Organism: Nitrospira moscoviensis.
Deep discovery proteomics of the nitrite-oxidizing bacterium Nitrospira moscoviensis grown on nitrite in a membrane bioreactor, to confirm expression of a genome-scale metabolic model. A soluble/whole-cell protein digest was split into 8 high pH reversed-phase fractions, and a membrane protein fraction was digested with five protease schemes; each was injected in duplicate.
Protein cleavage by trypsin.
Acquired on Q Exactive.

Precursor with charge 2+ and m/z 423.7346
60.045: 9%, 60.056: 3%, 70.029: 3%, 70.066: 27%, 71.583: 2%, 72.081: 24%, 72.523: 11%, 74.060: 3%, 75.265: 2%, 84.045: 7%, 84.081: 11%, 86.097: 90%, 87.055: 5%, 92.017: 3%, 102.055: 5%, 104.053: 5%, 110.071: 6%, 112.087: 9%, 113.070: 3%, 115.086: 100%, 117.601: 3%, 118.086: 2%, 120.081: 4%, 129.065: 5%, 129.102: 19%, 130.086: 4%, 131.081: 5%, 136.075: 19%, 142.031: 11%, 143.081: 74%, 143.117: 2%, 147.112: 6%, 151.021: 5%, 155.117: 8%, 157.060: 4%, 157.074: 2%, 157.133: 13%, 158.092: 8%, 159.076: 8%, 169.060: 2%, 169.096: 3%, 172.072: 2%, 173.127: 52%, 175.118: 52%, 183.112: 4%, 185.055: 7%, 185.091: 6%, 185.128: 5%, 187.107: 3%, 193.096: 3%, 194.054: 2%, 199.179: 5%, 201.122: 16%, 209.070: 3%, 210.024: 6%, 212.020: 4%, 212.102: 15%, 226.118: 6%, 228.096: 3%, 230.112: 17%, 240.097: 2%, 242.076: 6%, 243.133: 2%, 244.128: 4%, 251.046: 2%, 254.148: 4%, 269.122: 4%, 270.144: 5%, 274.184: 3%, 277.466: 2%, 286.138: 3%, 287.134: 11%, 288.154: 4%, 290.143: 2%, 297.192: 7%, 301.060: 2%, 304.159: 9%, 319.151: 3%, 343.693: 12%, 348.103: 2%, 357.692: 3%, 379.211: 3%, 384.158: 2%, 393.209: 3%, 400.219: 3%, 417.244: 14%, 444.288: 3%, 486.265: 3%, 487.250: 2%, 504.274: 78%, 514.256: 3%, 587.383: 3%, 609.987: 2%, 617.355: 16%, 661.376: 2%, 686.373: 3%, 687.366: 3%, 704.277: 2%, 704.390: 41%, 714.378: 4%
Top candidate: AASLSIER
Match confidence: 99%
Next best: -
Elemental formula: C35H63N11O13
Backbone bonds with an ion: 6 of 7
Measured neutral mass: 845.455 Da
Peak assignments:
m/z 60.045: immonium S
m/z 84.045: immonium E-H2O
m/z 86.097: immonium L/I
m/z 102.055: immonium E
m/z 112.087: immonium R-NH3
m/z 115.086: a2
m/z 131.081: internal-AS-CO
m/z 143.081: b2
m/z 158.092: y1-NH3
m/z 159.076: internal-AS
m/z 173.127: internal-SL-CO
m/z 175.118: y1
m/z 183.112: internal-SL-H2O
m/z 201.122: internal-SL
m/z 212.102: b3-H2O
m/z 230.112: b3
m/z 243.133: internal-IE
m/z 244.128: y4-NH3^2
m/z 270.144: internal-SLS-H2O
m/z 287.134: y2-NH3
m/z 288.154: internal-SLS
m/z 304.159: y2
m/z 343.693: y6-H2O^2
m/z 379.211: y7-H2O^2
m/z 400.219: y3-NH3
m/z 417.244: y3
m/z 486.265: y4-H2O
m/z 487.250: y4-NH3
m/z 504.274: y4
m/z 617.355: y5
m/z 686.373: y6-H2O
m/z 687.366: y6-NH3
m/z 704.390: y6